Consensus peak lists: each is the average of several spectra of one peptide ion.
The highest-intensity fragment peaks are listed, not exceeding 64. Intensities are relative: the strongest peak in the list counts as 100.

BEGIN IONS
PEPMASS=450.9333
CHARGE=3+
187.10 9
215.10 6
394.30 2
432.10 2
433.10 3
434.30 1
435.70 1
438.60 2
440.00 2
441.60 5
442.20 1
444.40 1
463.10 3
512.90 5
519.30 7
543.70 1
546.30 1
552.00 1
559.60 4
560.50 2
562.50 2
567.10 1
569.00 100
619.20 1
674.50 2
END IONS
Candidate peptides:
- TIVLHIGSQNLR	0.90
Elemental formula: C59H103N19O17; Calculated mass: 1349.7779 Da; Explained intensity: 75%; Bonds covered: 3 of 11; Source protein: Probable actin-related protein 8 (SPAC664.02c, Q9US07); Residues: 97-108; Species: Schizosaccharomyces pombe; Order taken from the database: T1-I2, H5-R12
Assignments: 463.10 y8++, 519.30 y9++, 569.00 y10++, 215.10 b2, 187.10 a2

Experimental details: Sample species: Schizosaccharomyces pombe. Precursor fragmentation: CID. Expect fragment mass errors of up to 0.5 m/z.